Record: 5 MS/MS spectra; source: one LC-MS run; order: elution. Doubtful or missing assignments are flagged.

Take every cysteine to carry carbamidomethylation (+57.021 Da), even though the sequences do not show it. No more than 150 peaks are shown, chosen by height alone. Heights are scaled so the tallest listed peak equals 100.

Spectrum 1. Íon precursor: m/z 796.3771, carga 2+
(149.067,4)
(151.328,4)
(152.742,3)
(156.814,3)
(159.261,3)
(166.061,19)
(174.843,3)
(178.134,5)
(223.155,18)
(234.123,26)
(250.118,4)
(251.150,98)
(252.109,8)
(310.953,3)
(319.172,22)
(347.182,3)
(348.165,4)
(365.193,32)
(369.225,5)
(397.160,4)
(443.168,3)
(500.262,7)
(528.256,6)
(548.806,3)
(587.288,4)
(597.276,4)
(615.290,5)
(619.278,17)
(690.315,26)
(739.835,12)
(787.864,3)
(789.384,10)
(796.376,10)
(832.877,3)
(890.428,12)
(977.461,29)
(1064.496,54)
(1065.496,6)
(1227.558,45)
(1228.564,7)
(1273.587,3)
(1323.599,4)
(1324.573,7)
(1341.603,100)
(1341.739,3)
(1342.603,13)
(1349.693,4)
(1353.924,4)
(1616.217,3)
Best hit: LHNYSSTVAGQN(+0.98)SGR, 0.95
Calculated monoisotopic mass: 1590.7386 Da
Precursor error: +0.6 ppm
Peaks accounted for:
319.172 y3
619.278 y6
690.315 y7
789.384 y8
890.428 y9
977.461 y10
1064.496 y11
1227.558 y12
1341.603 y13
739.835 y14^2
251.150 b2
365.193 b3
528.256 b4
615.290 b5
1273.587 b12
1323.599 y13-H2O
1324.573 y13-NH3
347.182 b3-H2O
348.165 b3-NH3
597.276 b5-H2O
223.155 a2
500.262 a4
787.864 prec-NH3^2
796.376 prec^2
252.109 internal HN
1065.496 y11 M+1
1228.564 y12 M+1
1342.603 y13 M+1

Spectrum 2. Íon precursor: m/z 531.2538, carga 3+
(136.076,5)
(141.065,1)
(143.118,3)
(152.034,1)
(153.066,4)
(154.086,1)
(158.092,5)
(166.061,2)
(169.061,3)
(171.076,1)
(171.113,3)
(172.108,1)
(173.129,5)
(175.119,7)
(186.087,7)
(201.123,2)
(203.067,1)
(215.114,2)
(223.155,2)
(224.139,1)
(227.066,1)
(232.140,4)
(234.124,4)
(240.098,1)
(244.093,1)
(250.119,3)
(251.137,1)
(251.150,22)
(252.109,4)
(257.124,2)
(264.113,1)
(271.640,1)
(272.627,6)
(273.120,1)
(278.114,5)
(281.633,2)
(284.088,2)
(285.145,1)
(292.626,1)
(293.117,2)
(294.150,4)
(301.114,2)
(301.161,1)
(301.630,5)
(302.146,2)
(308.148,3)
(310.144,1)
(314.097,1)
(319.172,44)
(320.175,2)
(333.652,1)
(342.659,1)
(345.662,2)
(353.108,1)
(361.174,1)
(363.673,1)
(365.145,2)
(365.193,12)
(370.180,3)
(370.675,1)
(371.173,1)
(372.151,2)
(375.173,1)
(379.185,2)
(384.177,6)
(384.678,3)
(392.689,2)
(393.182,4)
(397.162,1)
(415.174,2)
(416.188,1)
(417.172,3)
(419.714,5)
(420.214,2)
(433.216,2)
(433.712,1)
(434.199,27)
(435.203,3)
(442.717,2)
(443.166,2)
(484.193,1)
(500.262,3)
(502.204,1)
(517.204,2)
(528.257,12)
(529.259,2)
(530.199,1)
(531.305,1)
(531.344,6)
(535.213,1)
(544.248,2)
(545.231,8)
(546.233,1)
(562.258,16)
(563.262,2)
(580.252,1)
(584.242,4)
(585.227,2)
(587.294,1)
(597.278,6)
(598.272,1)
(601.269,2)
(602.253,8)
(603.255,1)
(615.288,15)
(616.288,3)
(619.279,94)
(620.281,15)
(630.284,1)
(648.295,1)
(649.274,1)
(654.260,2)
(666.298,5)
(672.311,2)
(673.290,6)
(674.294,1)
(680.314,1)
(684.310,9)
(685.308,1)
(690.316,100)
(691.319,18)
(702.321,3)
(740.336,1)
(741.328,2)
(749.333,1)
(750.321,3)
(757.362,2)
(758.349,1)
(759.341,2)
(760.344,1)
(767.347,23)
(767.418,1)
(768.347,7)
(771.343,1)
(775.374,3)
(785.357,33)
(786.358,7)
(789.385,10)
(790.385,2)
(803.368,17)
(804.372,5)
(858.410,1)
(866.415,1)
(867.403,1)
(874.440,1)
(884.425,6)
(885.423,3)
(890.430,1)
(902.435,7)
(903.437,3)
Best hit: LHNYSSTVAGQN(+0.98)SGR, 0.99
Calculated monoisotopic mass: 1590.7386 Da
Precursor error: +0.6 ppm
Peaks accounted for:
175.119 y1
232.140 y2
319.172 y3
434.199 y4
562.258 y5
281.633 y5^2
619.279 y6
310.144 y6^2
690.316 y7
345.662 y7^2
789.385 y8
890.430 y9
251.150 b2
365.193 b3
528.257 b4
615.288 b5
308.148 b5^2
702.321 b6
803.368 b7
902.435 b8
158.092 y1-NH3
215.114 y2-NH3
301.161 y3-H2O
302.146 y3-NH3
416.188 y4-H2O
417.172 y4-NH3
544.248 y5-H2O
545.231 y5-NH3
272.627 y5-H2O^2
273.120 y5-NH3^2
601.269 y6-H2O
602.253 y6-NH3
301.630 y6-NH3^2
672.311 y7-H2O
673.290 y7-NH3
597.278 b5-H2O
684.310 b6-H2O
342.659 b6-H2O^2
785.357 b7-H2O
393.182 b7-H2O^2
884.425 b8-H2O
442.717 b8-H2O^2
223.155 a2
500.262 a4
587.294 a5
775.374 a7
874.440 a8
143.118 internal VA-CO
171.113 internal VA
173.129 internal TV-CO
186.087 internal GQ
201.123 internal TV
203.067 internal N(+0.98)S
244.093 internal QN(+0.98)
250.119 internal NY-CO
252.109 internal HN
257.124 internal AGQ
278.114 internal NY
301.114 internal GQN(+0.98)
365.145 internal NYS
372.151 internal AGQN(+0.98)
415.174 internal HNY
502.204 internal HNYS
136.076 imm(Y)
320.175 y3 M+1
435.203 y4 M+1
529.259 b4 M+1
546.233 y5-NH3 M+1
563.262 y5 M+1
603.255 y6-NH3 M+1
616.288 b5 M+1
620.281 y6 M+1
674.294 y7-NH3 M+1
685.308 b6-H2O M+1
691.319 y7 M+1
786.358 b7-H2O M+1
790.385 y8 M+1
804.372 b7 M+1
885.423 b8-H2O M+1
903.437 b8 M+1

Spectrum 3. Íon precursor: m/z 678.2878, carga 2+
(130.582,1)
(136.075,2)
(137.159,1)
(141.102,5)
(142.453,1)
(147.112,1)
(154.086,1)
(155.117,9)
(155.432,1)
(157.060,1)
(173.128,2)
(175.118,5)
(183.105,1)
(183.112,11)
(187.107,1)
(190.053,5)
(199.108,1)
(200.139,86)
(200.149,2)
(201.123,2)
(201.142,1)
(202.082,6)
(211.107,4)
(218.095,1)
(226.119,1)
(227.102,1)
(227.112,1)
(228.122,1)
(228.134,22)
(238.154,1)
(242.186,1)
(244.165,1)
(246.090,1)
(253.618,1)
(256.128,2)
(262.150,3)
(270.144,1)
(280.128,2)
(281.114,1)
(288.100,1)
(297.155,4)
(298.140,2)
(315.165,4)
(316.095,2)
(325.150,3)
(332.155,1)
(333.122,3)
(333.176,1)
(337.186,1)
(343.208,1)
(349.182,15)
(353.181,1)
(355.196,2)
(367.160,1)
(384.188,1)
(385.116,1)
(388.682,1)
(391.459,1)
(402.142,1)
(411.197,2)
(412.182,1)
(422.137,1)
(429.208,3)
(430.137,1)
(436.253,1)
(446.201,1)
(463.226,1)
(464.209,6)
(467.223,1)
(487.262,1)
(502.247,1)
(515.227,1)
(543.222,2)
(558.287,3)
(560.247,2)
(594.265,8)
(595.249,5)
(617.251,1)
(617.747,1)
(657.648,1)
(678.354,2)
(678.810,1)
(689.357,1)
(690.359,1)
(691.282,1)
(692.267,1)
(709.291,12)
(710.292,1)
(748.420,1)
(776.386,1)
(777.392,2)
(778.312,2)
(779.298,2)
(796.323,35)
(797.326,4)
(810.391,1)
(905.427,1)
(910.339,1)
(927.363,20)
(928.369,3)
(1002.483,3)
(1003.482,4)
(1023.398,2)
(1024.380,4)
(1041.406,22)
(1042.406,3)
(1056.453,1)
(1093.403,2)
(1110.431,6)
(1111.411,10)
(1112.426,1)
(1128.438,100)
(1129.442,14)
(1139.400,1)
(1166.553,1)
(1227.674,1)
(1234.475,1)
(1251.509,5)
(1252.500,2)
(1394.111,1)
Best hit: NISNMSNMN(+0.98)SSR, 0.95 / NISNMSN(+0.98)MNSSR, 0.05
The fragments leave the site open.
Calculated monoisotopic mass: 1354.5605 Da
Precursor error: +0.4 ppm
Peaks accounted for (best match):
175.118 y1
262.150 y2
349.182 y3
464.209 y4
595.249 y5
709.291 y6
796.323 y7
927.363 y8
1041.406 y9
1128.438 y10
228.134 b2
315.165 b3
429.208 b4
560.247 b5
332.155 y3-NH3
446.201 y4-H2O
691.282 y6-H2O
692.267 y6-NH3
778.312 y7-H2O
779.298 y7-NH3
910.339 y8-NH3
1023.398 y9-H2O
1024.380 y9-NH3
1110.431 y10-H2O
1111.411 y10-NH3
211.107 b2-NH3
297.155 b3-H2O
298.140 b3-NH3
411.197 b4-H2O
412.182 b4-NH3
543.222 b5-NH3
200.139 a2
173.128 internal IS-CO
183.112 internal IS-H2O
201.123 internal IS
202.082 internal SN
218.095 internal NM-CO
246.090 internal NM
333.122 internal SNM
201.142 a2 M+1
710.292 y6 M+1
797.326 y7 M+1
928.369 y8 M+1
1042.406 y9 M+1
1129.442 y10 M+1

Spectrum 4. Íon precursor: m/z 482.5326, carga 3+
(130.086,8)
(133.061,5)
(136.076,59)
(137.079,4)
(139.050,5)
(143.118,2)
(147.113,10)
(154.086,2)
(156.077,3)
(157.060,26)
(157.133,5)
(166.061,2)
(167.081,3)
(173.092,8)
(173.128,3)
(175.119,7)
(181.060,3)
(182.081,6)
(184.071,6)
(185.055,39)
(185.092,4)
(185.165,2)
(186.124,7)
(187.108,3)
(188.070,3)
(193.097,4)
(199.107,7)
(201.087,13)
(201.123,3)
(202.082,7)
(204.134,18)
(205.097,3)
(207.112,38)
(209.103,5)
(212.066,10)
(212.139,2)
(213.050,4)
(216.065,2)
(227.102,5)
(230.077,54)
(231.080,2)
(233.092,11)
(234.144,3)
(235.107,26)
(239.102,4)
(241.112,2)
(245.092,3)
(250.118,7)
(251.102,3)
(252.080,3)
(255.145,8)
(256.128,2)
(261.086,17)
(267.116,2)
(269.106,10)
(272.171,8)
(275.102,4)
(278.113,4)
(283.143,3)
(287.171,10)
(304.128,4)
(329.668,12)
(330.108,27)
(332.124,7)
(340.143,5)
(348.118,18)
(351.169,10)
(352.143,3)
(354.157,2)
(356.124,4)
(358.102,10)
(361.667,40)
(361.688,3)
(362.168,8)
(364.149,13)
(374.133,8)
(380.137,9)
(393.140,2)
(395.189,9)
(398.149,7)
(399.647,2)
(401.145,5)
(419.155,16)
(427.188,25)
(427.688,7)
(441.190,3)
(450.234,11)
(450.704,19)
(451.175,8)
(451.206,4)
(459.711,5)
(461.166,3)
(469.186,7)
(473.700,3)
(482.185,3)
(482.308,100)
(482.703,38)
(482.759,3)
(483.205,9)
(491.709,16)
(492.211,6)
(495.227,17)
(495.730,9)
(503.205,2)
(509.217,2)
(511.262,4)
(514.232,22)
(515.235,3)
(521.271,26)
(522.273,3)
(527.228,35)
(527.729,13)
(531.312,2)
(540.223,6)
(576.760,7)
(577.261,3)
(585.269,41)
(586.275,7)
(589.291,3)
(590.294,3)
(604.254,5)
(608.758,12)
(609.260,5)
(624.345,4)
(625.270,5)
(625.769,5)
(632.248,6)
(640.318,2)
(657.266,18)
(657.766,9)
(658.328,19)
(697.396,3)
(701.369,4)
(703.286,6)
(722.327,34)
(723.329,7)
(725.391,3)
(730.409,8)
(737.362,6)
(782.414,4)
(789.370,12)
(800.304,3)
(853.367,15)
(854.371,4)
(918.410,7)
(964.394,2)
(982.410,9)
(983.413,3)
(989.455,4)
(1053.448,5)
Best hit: N(+0.98)NYAEMHAYM(+15.99)GK, 0.65 / NN(+0.98)YAEMHAYM(+15.99)GK, 0.35
The fragments leave the site open.
Peaks accounted for (best match):
147.113 y1
204.134 y2
351.169 y3
514.232 y4
585.269 y5
722.327 y6
361.667 y6^2
853.367 y7
427.188 y7^2
982.410 y8
491.709 y8^2
1053.448 y9
527.228 y9^2
608.758 y10^2
230.077 b2
393.140 b3
130.086 y1-NH3
186.124 y2-H2O
187.108 y2-NH3
287.171 y3-CH4SO
450.234 y4-CH4SO
521.271 y5-CH4SO
658.328 y6-CH4SO
329.668 y6-CH4SO^2
789.370 y7-CH4SO
395.189 y7-CH4SO^2
918.410 y8-CH4SO
964.394 y8-H2O
459.711 y8-CH4SO^2
989.455 y9-CH4SO
495.227 y9-CH4SO^2
576.760 y10-CH4SO^2
657.266 y11-NH3^2
212.066 b2-H2O
213.050 b2-NH3
202.082 a2
340.143 internal MHA
364.149 internal YAE
380.137 internal EMH-H2O
398.149 internal EMH
469.186 internal AEMH
503.205 internal MHAY
136.076 imm(Y)
137.079 imm(Y) M+1
231.080 b2 M+1
362.168 y6^2 M+1
427.688 y7^2 M+1
492.211 y8^2 M+1
495.730 y9-CH4SO^2 M+1
515.235 y4 M+1
522.273 y5-CH4SO M+1
527.729 y9^2 M+1
577.261 y10-CH4SO^2 M+1
586.275 y5 M+1
609.260 y10^2 M+1
657.766 y11-NH3^2 M+1
723.329 y6 M+1
854.371 y7 M+1
983.413 y8 M+1

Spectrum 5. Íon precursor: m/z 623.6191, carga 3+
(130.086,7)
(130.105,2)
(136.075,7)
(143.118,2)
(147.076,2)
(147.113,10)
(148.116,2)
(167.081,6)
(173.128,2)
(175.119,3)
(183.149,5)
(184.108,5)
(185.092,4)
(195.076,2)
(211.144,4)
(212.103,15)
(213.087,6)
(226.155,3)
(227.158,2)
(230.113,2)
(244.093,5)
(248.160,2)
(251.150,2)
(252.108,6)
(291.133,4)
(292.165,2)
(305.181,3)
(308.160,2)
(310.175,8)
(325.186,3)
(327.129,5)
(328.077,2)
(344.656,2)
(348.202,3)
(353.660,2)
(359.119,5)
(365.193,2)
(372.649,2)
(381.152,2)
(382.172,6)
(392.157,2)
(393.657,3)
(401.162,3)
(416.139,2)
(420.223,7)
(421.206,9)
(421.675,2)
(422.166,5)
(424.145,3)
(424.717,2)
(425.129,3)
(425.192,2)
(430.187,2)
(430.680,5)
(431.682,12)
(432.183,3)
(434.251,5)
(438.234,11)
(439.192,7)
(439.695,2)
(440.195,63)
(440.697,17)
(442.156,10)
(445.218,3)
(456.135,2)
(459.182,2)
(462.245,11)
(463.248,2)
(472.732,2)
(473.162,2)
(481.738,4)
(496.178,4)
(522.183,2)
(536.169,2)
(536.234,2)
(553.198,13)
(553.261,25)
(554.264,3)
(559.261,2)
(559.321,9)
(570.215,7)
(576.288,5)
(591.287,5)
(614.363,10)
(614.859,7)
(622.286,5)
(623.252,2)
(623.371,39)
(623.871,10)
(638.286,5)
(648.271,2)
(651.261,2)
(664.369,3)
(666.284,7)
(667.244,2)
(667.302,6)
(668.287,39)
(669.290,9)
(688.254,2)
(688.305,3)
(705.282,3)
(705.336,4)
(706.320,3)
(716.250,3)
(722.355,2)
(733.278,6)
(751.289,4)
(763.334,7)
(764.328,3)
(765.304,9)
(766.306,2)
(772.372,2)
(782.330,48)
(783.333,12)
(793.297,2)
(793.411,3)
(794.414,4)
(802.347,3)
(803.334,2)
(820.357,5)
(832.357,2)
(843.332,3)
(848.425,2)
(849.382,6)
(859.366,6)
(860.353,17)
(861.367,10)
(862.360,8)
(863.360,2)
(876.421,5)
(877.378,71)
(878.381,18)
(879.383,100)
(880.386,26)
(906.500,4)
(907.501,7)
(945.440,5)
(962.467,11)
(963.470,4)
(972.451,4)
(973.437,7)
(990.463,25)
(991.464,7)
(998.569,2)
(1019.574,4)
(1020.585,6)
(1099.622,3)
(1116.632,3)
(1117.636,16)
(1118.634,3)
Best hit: NPLHNEDGLPNN(+0.98)DQYK, 0.60 / NPLHNEDGLPN(+0.98)NDQYK, 0.35
The fragments leave the site open.
Peaks accounted for (best match):
147.113 y1
310.175 y2
438.234 y3
553.261 y4
668.287 y5
782.330 y6
879.383 y7
440.195 y7^2
212.103 b2
325.186 b3
462.245 b4
576.288 b5
705.336 b6
820.357 b7
877.378 b8
439.192 b8^2
990.463 b9
130.086 y1-NH3
292.165 y2-H2O
147.076 y2-NH3^2
420.223 y3-H2O
421.206 y3-NH3
536.234 y4-NH3
651.261 y5-NH3
765.304 y6-NH3
861.367 y7-H2O
862.360 y7-NH3
431.682 y7-NH3^2
195.076 b2-NH3
308.160 b3-NH3
445.218 b4-NH3
559.261 b5-NH3
688.305 b6-NH3
344.656 b6-NH3^2
802.347 b7-H2O
803.334 b7-NH3
859.366 b8-H2O
860.353 b8-NH3
430.187 b8-H2O^2
430.680 b8-NH3^2
972.451 b9-H2O
973.437 b9-NH3
184.108 a2
434.251 a4
849.382 a8
962.467 a9
183.149 internal PL-CO
211.144 internal PL
244.093 internal NE
251.150 internal LH
252.108 internal HN
327.129 internal PNN(+0.98)
348.202 internal PLH
359.119 internal NED
365.193 internal LHN
381.152 internal HNE
416.139 internal NEDG
442.156 internal PNN(+0.98)D
473.162 internal NN(+0.98)DQ
496.178 internal HNED
522.183 internal N(+0.98)DQY
570.215 internal PNN(+0.98)DQ
591.287 internal PLHNE
733.278 internal PNN(+0.98)DQY
136.075 imm(Y)
148.116 y1 M+1
432.183 y7-NH3^2 M+1
439.695 b8^2 M+1
440.697 y7^2 M+1
463.248 b4 M+1
554.264 y4 M+1
669.290 y5 M+1
766.306 y6-NH3 M+1
783.333 y6 M+1
863.360 y7-NH3 M+1
878.381 b8 M+1
880.386 y7 M+1
963.470 a9 M+1
991.464 b9 M+1

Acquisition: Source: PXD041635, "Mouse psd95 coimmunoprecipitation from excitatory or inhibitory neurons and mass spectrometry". Species: Mus musculus. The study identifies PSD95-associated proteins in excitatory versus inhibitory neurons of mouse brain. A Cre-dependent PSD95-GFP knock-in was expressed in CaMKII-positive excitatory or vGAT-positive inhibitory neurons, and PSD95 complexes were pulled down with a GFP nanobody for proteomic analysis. The sample: genotype: PSD95-GFP knock-in, Cre in vGAT inhibitory neurons; neuron type: inhibitory; extract: GFP nanobody pull-down of PSD95 complexes. Proteolysis was carried out with trypsin. Data were collected with HCD fragmentation on LTQ.